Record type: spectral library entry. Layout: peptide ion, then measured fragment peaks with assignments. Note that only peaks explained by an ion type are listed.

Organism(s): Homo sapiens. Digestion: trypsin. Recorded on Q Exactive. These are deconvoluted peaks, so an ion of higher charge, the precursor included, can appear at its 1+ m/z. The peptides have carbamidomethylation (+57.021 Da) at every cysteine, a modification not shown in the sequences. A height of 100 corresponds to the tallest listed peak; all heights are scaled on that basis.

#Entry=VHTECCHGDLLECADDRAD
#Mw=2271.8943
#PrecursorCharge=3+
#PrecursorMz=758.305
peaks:
(209.140, 23) a2
(232.075, 3) internal CA
(237.134, 100) b2
(239.112, 9) internal HT
(320.170, 3) b3-H2O
(338.180, 5) b3
(361.182, 19) y3
(411.657, 3) y7++
(423.195, 2) internal HGDL
(476.209, 49) y4
(591.243, 21) y5
(662.274, 21) y6
(726.305, 3) b12++
(752.306, 12) precursor-H2O+++
(752.631, 4) precursor-NH3+++
(822.302, 42) y7
(903.849, 4) y15++
(933.328, 9) y8-H2O
(951.343, 60) y8
(959.859, 4) y16-NH3++
(968.363, 4) y16++
(1064.425, 36) y9
(1078.381, 38) b9-H2O
(1096.391, 54) b9
(1177.517, 14) y10
(1191.465, 16) b10-H2O
(1209.474, 19) b10
(1292.552, 4) y11
(1349.571, 30) y12
(1486.628, 6) y13
(2018.761, 19) y17-H2O
(2036.772, 82) y17
(2155.813, 26) y18-H2O
(2173.834, 26) y18
(2272.899, 17) precursor
Estimated probability: 0.99